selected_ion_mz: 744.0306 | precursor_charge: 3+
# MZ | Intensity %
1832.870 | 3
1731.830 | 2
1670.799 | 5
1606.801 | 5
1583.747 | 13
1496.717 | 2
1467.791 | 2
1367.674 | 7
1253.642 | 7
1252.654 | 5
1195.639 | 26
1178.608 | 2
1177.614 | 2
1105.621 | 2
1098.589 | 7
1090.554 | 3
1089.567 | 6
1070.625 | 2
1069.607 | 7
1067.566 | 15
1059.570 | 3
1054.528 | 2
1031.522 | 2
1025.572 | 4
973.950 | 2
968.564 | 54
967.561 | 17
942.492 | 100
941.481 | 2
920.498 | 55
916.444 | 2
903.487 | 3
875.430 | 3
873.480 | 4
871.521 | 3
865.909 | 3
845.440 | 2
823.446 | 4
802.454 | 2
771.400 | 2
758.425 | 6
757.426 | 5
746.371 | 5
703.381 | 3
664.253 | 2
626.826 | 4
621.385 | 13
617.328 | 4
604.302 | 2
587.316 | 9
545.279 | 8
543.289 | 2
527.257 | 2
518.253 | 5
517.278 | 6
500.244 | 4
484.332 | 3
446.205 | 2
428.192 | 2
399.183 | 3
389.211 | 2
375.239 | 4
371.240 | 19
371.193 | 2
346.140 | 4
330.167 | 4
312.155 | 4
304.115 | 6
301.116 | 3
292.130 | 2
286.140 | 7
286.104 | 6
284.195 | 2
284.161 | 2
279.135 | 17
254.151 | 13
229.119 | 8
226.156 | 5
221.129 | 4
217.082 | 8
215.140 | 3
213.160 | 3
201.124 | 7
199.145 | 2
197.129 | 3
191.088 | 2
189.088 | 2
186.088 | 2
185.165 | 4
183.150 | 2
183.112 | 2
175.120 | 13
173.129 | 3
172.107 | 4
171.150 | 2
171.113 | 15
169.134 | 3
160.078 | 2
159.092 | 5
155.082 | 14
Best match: AVIDTFSEDGQFPSDHLPVR, very strong, 99%
PTMs: none | Formula: C99H148N26O33 | Calculated monoisotopic mass: 2229.0702 Da | Intensity explained: 31% | Cleavages seen: 15 of 19 | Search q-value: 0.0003 | Protein match: Endonuclease/Exonuclease/phosphatase family protein (SRIMR7_36410, A0ABY3ZBU9) | Position in protein: 298-317 | Stretches of unproven order: A1-V2, S14-D15, H16-L17, P18-V19
Peak identities:
920.498	y8
1195.639	y10
371.240	y3
1067.566	y9
171.113	b2
621.385	y5
1583.747	y14
175.120	y1
1367.674	y12
1252.654	y11
330.167	internal IDT
823.446	y7
626.826	y11++
312.155	internal IDT-H2O
301.116	internal DGQ
865.909	y15++
284.195	b3
916.444	y16++
1496.717	y13
1178.608	y10-NH3
973.950	y17++
1177.614	y10-H2O

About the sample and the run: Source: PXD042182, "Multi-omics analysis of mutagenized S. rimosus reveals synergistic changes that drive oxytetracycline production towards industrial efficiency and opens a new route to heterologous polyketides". Sampled organism(s): Streptomyces rimosus subsp. rimosus. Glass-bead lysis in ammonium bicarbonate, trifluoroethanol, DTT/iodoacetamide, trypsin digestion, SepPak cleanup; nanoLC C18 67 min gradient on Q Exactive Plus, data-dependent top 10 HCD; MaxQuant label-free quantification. The sample: material: cells. The protein sample was treated with trypsin for digestion. Fragment m/z values are singly charged equivalents where a charge could be assigned, and as recorded otherwise.